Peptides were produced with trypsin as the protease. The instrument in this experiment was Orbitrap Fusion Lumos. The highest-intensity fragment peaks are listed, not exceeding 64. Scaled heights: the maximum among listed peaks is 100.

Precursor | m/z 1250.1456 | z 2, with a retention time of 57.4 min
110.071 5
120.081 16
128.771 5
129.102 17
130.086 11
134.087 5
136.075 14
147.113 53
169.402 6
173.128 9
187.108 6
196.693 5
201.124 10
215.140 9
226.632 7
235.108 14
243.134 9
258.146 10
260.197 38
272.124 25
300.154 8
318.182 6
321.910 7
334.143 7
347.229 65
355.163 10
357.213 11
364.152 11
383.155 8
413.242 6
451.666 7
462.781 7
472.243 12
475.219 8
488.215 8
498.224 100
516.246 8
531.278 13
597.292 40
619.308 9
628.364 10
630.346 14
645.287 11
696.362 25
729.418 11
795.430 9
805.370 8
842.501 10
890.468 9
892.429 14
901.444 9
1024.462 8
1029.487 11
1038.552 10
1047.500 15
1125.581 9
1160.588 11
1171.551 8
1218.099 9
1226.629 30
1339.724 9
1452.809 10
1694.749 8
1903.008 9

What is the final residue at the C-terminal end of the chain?
Lysine, i.e. K.

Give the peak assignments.
y1 +K at 147.113; y2 +I at 260.197; y3 +S at 347.229; y4 +C(triox) at 498.224; y5 +V at 597.292; y6 +V at 696.362; y7 +V at 795.430; y9 +KD at 1038.552; y10 +S at 1125.581; y11 +T at 1226.629; y12 +I at 1339.724; y13 +L at 1452.809; b3 +VGD at 272.124; b5 +LS at 472.243; b6 +F at 619.308; b8 +EG at 805.370; b10 +LE at 1047.500; b11 +L at 1160.588; b18 at 1903.008; y1-NH3 at 130.086; b10-H2O at 1029.487; a2 at 129.102; int(LS-CO) at 173.128; int(LS) at 201.124; int(IT) at 215.140; int(SF) at 235.108; int(LE) at 243.134; int(EGL) at 300.154; int(SFE) at 364.152; int(GLEL) at 413.242; imm. F at 120.081

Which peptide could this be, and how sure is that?
VGDLSFEGLELITSKDVVVC(triox)SIK
Estimated confidence: fairly confident, 90%

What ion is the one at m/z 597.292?
The ion at m/z 597.292 is y5, corresponding to the last 5 residues (VCSIK), charge 1+.

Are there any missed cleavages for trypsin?
Cleavage did not occur after K15; the total is 1.